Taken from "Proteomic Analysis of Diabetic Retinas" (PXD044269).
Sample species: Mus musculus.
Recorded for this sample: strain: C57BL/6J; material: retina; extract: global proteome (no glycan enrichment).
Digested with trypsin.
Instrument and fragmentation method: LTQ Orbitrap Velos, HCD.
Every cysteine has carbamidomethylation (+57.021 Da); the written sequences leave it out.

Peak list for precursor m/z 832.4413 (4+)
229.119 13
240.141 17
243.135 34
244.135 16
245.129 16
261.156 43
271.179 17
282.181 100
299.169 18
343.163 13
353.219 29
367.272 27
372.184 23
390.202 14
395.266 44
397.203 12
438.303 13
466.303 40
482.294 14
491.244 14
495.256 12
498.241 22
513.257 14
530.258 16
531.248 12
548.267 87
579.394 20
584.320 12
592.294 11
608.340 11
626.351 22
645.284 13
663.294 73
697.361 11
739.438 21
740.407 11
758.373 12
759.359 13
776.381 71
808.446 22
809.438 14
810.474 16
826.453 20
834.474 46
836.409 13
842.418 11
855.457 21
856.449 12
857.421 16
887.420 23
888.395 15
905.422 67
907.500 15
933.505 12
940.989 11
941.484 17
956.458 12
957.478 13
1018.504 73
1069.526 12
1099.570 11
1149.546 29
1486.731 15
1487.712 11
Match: IAPALISSGISVVEQEKLDNLMLELDGTENK
Confidence: good, 90%
Mods: none
Precursor mass error: +1.0 ppm
Share of listed intensity explained: 61%
Bond coverage: 14 of 30
Neutral mass: 3325.736 Da
Stretches of unproven order: I1-P3, S7-G9, I10-L21, N30-K31
Identified fragments:
* 229.119 = internal VE
* 243.135 = internal LE
* 261.156 = y2
* 282.181 = b3
* 343.163 = internal LDN
* 353.219 = b4
* 372.184 = y3-H2O
* 390.202 = y3
* 395.266 = internal PALI
* 466.303 = b5
* 482.294 = internal PALIS
* 491.244 = y4
* 530.258 = y5-H2O
* 531.248 = y5-NH3
* 548.267 = y5
* 579.394 = b6
* 645.284 = y6-H2O
* 663.294 = y6
* 758.373 = y7-H2O
* 759.359 = y7-NH3
* 776.381 = y7
* 810.474 = b9
* 887.420 = y8-H2O
* 888.395 = y8-NH3
* 905.422 = y8
* 1018.504 = y9
* 1149.546 = y10